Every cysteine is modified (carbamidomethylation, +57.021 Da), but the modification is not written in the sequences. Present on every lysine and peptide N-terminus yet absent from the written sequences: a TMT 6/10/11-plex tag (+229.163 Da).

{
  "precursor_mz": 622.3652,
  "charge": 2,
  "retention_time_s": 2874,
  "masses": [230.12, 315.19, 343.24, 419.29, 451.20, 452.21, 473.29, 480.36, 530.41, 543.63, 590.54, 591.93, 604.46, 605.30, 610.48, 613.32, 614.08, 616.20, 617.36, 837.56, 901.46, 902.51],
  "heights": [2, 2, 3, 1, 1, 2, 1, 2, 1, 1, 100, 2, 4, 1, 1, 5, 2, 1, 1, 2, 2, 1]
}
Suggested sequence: IHM(+15.99)SGPK - 90%
PTMs: oxidation on M3; Elemental formula: C49[13C]8H96N12[15N]2O14S; Share of listed intensity explained: 10%; Cleavages seen: 2 of 6; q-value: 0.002; Source protein: Neuroblast differentiation-associated protein AHNAK (AHNAK, Q09666); Position in protein: 5028-5034; Species: Homo sapiens; Order not shown by the fragments: H2-G5, P6-K7
Assignments:
343.24: b(1)+
452.21: a(2)+
473.29: y(2)+
613.32: p-H2O++
901.46: y(6)+
902.51: y(6)+ 13C

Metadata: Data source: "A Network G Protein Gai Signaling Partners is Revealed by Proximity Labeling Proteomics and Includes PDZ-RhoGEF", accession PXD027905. Material from Homo sapiens was analysed. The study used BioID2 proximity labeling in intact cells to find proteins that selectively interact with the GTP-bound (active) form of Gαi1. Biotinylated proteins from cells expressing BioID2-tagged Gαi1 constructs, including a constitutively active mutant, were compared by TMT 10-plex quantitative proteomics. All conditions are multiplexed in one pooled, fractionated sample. The peptides come from proteins digested with trypsin. Acquisition details: instrument Orbitrap Fusion, fragmentation CID. MS2 resolution: low (0.5 m/z tolerance).